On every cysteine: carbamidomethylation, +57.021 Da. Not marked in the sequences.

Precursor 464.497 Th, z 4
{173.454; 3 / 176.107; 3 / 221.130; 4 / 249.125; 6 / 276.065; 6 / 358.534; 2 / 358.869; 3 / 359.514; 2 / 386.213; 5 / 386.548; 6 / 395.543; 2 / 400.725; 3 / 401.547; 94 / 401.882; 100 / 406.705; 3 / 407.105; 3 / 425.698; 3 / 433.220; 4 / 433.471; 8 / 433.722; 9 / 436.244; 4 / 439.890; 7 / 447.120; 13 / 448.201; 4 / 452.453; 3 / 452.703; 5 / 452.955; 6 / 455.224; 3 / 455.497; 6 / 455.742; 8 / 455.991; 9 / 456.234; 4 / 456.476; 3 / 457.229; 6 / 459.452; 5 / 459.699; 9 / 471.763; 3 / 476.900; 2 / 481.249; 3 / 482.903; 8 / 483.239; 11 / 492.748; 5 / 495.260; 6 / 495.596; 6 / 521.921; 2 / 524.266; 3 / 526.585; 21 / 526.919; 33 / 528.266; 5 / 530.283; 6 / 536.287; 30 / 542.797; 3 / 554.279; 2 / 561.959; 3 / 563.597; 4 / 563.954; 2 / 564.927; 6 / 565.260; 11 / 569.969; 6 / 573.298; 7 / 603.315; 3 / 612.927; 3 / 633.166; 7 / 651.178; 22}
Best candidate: FTVRPAGAAATASHSPASR - strong, 90%
Mods: none | Formula: C79H127N27O25 | Matched intensity: 13% | Cleavages seen: 6 of 18 | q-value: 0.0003 | Precursor neutral mass: 1853.959 Da | Order not shown by the fragments: V3-A8, A12-R19
Peaks accounted for:
mz,ion
221.130,a2
249.125,b2
400.725,b8 2+
406.705,y8 2+
436.244,b9 2+
457.229,y9 2+
471.763,b10 2+
492.748,y10 2+
528.266,y11 2+
536.287,y17 3+
569.969,y18 3+

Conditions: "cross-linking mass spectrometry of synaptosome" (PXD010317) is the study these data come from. The sample was prepared from Mus musculus. Proteins were subjected to digestion with trypsin. Fragmentation by CID; spectra measured on LTQ Orbitrap Elite.